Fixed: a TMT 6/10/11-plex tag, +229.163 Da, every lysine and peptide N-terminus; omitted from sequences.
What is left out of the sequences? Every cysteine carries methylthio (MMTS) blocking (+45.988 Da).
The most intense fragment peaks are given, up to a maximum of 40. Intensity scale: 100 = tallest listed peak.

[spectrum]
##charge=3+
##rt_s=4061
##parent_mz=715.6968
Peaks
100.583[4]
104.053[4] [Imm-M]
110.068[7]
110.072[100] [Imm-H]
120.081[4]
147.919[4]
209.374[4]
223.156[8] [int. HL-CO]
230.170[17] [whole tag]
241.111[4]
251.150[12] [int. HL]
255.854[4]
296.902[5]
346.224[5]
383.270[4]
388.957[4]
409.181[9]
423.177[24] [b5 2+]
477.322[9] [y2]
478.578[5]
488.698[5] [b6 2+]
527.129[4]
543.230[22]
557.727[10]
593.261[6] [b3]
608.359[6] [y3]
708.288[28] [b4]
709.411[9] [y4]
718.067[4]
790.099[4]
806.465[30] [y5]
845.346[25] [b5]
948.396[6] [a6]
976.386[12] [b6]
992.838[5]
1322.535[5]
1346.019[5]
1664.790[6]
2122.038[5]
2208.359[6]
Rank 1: CVDDHMHLIPTMTK
Conf.: 0.99
Molecular formula: C86[13C]8H155N21[15N]2O25S4
Calculated monoisotopic mass: 2144.0656 Da
Intensity explained: 68%
Backbone bonds with an ion: 8 of 13
Protein: Protein FAM136A (G1TDN1)
Residues: 121-134
Measured neutral mass: 2144.069 Da

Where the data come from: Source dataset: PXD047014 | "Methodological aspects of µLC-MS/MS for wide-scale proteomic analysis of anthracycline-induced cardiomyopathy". The sample is from Oryctolagus cuniculus. Sample conditions: strain: New Zealand White; material: left ventricular myocardium; tmt channels: daunorubicin-treated and saline control, 3 animals each. Enzyme used for proteolysis: trypsin. The mass spectrometer used was Q Exactive, with HCD as the fragmentation method.